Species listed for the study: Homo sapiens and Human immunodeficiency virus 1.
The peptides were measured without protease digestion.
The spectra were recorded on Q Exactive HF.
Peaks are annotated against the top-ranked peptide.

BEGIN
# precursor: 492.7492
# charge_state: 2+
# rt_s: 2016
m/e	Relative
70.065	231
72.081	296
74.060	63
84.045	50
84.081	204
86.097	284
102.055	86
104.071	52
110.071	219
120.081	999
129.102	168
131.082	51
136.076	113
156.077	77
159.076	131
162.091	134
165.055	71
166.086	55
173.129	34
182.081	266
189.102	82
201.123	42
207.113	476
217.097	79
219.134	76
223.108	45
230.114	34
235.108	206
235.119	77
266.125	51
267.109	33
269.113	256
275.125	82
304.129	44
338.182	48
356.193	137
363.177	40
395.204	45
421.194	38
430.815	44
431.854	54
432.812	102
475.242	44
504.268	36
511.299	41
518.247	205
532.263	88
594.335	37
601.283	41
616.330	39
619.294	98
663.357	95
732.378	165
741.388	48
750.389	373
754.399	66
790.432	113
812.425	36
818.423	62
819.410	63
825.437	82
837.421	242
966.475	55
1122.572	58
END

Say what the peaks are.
{"immonium L/I": 86.097, "immonium H": 110.071, "immonium F": 120.081, "y2-H2O": 201.123, "a2": 207.113, "b2-H2O": 217.097, "y2": 219.134, "b2": 235.108, "int. HH": 275.125, "b3-H2O": 304.129, "y3-H2O": 338.182, "y3": 356.193, "int. SGLH": 395.204, "y4-H2O": 475.242, "y6": 663.357, "y7-H2O": 732.378, "y7": 750.389, "y8-H2O": 819.410, "y8": 837.421}

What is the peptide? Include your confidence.
#1 FSSGLHHSL 99%
Further peaks fit a co-eluting peptide: RIPGSTEAFPHQH, charge 3, m/z 492.92; its peaks: y1 156.077, y3 421.194, b5 511.299, y4 518.247, b7 741.388, b8 812.425